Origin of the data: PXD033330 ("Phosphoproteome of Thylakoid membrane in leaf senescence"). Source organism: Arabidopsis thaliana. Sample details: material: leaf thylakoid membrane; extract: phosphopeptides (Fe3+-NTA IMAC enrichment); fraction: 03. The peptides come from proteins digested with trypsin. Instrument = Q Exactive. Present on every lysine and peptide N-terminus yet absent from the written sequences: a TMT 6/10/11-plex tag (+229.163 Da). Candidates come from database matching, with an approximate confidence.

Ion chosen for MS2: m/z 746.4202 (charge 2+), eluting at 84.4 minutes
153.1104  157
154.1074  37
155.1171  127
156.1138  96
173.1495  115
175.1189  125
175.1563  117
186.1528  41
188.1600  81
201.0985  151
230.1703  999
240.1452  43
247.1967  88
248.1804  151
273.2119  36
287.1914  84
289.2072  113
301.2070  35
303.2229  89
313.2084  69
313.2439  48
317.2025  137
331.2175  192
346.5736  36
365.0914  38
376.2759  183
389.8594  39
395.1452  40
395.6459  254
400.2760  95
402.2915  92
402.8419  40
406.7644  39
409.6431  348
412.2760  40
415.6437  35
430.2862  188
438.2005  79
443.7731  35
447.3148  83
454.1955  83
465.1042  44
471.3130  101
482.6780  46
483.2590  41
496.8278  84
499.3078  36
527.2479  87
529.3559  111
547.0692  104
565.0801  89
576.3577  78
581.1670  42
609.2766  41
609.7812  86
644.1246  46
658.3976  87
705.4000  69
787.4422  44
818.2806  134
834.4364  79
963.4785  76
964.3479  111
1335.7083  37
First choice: TVVEEEEAK
Confidence in the match: 99%
Close rivals: none close
Molecular formula: C59[13C]8H112N12[15N]2O23
Matched intensity: 37%
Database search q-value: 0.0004
Neutral mass: 1490.826 Da
Order not fixed by the main ion series: none
Assigned peaks:
376.28,y1 +K
447.31,y2 +A
576.36,y3 +E
705.40,y4 +E
834.44,y5 +E
963.48,y6 +E
331.22,b1 +T
430.29,b2 +V
529.36,b3 +V
658.40,b4 +E
787.44,b5 +E
412.28,b2-H2O
303.22,a1
402.29,a2
230.17,tag ion